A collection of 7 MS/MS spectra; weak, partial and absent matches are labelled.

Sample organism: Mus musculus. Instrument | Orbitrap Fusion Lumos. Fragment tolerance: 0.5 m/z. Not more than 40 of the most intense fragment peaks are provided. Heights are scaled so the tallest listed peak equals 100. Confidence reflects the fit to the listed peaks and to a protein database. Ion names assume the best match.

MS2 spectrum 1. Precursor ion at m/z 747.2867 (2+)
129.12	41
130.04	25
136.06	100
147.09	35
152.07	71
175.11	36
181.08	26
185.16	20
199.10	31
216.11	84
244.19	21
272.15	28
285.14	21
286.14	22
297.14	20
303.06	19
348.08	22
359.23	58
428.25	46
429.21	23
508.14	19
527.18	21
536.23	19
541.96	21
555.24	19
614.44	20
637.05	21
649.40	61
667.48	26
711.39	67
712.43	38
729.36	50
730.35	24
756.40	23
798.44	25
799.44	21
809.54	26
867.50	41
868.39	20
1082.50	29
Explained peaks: 175.11: y1+, 359.23: y3+, 809.54: y7+, 216.11: b2+, 303.06: b3+, 244.19: y2-H2O+, 428.25: y4-H3PO4+, 508.14: y4-H2O+, 527.18: y5-H3PO4+, 614.44: y6-H3PO4+, 711.39: y7-H3PO4+, 798.44: y8-H3PO4+, 199.10: b2-NH3+, 285.14: b3-H2O+, 286.14: b3-NH3+
Putative peptide: SQSQS(+79.97)SPSVS(+79.97)PSR
Reliability: 65%
Alternative assignments: SQSQSS(+79.97)PSVS(+79.97)PSR (15%); SQS(+79.97)QSSPSVS(+79.97)PSR (5%); SQSQS(+79.97)S(+79.97)PSVSPSR (5%)
Too few site-determining ions to place the modification firmly.

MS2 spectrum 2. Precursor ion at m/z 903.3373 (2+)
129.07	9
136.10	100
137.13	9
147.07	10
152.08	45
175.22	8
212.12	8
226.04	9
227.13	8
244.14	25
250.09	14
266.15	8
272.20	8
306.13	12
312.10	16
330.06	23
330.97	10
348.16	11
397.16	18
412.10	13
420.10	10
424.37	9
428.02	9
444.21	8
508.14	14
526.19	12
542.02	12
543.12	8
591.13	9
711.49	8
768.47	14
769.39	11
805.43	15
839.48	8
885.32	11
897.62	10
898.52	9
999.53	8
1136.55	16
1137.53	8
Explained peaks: no assignments
Putative peptide: not identified

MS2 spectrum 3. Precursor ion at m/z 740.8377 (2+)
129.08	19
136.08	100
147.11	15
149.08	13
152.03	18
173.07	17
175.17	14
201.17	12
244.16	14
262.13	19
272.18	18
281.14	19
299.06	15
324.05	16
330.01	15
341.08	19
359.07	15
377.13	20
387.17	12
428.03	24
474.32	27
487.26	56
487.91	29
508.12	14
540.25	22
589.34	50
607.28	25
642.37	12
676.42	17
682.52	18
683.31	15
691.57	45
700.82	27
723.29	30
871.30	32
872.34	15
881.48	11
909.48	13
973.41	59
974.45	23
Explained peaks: 147.11: y1+, 377.13: y3+, 474.32: y4+, 973.41: y9+, 487.26: y9++, 324.05: b2+, 508.12: b4+, 607.28: b5+, 589.34: b5-H2O+, 909.48: b9-H3PO4+, 129.08: a1+ or y1-H2O+, 691.57: p-H3PO4++, 974.45: y9+ 13C
Putative peptide: RS(+79.97)PSVSSPEPTEK
Reliability: 50%
Alternative assignments: RSPS(+79.97)VSSPEPTEK (20%); RSPSVSS(+79.97)PEPTEK (20%); RSPSVS(+79.97)SPEPTEK (5%)
Too few site-determining ions to place the modification firmly.

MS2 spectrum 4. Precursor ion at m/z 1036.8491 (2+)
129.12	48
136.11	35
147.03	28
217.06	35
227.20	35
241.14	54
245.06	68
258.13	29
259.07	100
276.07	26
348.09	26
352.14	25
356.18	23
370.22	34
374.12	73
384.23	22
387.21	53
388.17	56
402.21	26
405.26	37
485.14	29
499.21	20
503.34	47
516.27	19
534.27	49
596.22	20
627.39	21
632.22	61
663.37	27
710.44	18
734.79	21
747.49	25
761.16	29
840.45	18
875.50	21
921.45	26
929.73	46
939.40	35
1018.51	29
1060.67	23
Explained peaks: 147.03: y1+, 245.06: b2+, 374.12: b3+, 503.34: b4+, 129.12: y1-H2O+, 402.21: y4-H3PO4+, 632.22: y6-H3PO4+, 875.50: y8-H3PO4+, 1060.67: y10-H3PO4+, 227.20: b2-H2O+, 356.18: b3-H2O+, 485.14: b4-H2O+, 217.06: a2+
Putative peptide: EDEEDT(+79.97)DGKKDDDAS(+79.97)DK isolated at M+1
Reliability: 99%

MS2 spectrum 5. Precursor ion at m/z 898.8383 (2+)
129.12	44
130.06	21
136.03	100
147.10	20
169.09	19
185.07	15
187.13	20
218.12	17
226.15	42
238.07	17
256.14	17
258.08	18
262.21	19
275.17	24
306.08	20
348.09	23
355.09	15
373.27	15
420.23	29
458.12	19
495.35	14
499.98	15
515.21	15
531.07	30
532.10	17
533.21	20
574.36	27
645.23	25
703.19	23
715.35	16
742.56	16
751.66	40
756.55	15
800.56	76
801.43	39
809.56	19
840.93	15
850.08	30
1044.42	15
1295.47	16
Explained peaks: no assignments
Putative peptide: not identified

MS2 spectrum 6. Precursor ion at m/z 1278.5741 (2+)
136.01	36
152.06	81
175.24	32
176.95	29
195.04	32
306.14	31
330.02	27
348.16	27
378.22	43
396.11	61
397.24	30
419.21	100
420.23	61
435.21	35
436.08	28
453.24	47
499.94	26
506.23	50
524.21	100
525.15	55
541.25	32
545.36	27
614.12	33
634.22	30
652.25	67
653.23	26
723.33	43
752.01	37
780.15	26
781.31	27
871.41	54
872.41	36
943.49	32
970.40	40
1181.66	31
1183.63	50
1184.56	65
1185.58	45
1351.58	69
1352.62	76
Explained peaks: no assignments
Putative peptide: no confident match

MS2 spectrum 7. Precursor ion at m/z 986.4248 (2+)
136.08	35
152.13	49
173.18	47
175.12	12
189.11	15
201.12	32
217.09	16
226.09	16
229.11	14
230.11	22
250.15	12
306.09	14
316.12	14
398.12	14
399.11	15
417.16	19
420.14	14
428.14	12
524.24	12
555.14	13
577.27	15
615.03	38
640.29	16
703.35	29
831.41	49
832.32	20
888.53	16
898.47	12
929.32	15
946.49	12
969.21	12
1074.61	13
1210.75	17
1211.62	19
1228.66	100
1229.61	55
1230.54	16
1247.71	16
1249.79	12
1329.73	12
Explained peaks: 175.12: y1+, 577.27: y5+, 929.32: y8+, 201.12: b2+, 316.12: b3+, 417.16: b4+, 703.35: y7-H3PO4+, 831.41: y8-H3PO4+, 946.49: y9-H3PO4+, 1074.61: y11-H3PO4+, 1329.73: y14-H3PO4+, 399.11: b4-H2O+, 173.18: a2+, 1228.66: b13+ or y13-H3PO4+, 832.32: y8-H3PO4+ 13C
Putative peptide: SIDTQTPGGADKGS(+79.97)NNSSR
Reliability: 60%
Alternative assignments: SIDTQTPGGADKGSNNSS(+79.97)R (25%); SIDTQTPGGADKGSNNS(+79.97)SR (15%)
Too few site-determining ions to place the modification firmly.